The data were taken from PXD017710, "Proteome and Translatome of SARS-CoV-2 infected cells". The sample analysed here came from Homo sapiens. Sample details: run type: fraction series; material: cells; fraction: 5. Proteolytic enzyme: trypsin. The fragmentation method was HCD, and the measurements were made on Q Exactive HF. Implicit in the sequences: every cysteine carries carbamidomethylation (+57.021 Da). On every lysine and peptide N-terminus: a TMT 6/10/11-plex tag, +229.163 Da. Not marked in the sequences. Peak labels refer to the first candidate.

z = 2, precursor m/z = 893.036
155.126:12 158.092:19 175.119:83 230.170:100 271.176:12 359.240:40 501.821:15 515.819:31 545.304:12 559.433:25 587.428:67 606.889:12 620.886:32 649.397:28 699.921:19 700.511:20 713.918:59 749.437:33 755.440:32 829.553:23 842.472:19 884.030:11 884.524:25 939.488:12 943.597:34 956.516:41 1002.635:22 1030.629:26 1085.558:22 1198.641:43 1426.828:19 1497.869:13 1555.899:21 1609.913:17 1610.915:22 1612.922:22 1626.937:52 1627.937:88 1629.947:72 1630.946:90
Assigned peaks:
* 175.12 = y1 +R
* 359.24 = y3 +AL
* 545.30 = y5 +GE
* 755.44 = y7 +PL
* 842.47 = y8 +S
* 956.52 = y9 +N
* 1085.56 = y10 +E
* 1198.64 = y11 +L
* 587.43 = b1 +K
* 700.51 = b2 +L
* 829.55 = b3 +E
* 943.60 = b4 +N
* 1030.63 = b5 +S
* 620.89 = b7^2 +PL
* 649.40 = b8^2 +G
* 1426.83 = b9 +E
* 713.92 = b9^2
* 1497.87 = b10 +A
* 749.44 = b10^2
* 158.09 = y1-17
* 271.18 = y2-17
* 939.49 = y9-17
* 559.43 = a1
* 1002.64 = a5
* 884.03 = p-18^2
* 884.52 = p-17^2
* 230.17 = whole tag
Call: KLENSPLGEALR - high
Mods: only the fixed ones
Chemical formula: C73[13C]8H139N19[15N]2O23
Calculated monoisotopic mass: 1784.0562 Da
Explained intensity: 65%
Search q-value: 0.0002
From protein: OCIA domain-containing protein 1 (OCIAD1, Q9NX40)
Precursor neutral mass: 1784.057 Da